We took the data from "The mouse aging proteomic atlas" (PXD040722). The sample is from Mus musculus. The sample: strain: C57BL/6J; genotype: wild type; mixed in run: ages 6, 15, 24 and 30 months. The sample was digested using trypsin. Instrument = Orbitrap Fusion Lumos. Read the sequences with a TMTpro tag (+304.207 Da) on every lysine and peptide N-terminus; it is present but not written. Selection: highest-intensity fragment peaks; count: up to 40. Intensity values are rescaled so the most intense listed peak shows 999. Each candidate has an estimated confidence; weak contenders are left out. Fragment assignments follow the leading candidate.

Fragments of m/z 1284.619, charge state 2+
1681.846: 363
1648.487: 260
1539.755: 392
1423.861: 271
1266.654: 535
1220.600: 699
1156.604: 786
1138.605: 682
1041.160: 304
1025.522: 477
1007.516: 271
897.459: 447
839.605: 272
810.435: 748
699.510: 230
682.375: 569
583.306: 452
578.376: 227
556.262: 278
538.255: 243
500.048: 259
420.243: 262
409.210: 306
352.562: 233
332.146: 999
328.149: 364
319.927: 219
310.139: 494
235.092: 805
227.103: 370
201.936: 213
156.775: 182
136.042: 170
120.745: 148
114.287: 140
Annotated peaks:
| m/z | ion |
|---|---|
| 227.103 | int PE |
| 235.092 | y_2 |
| 310.139 | int PET-H2O |
| 328.149 | int PET |
| 332.146 | y_3 |
| 420.243 | b_1 |
| 556.262 | int PETVE |
| 583.306 | b_2 |
| 682.375 | b_3 |
| 810.435 | b_4 |
| 897.459 | b_5 |
| 1007.516 | b_6-H2O |
| 1025.522 | b_6 |
| 1138.605 | b_7 |
| 1266.654 | b_8 |
| 1539.755 | b_11 |
| 1681.846 | b_13 |
Peptide matches: {"DYVQSQLQGSEAAPETVEPSE": "confident, 99%"}
Explained intensity: 62% | Bonds covered: 12 of 20 | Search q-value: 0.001 | Source protein: Thioredoxin domain-containing protein 5 (Txndc5, Q91W90) | Organism: Mus musculus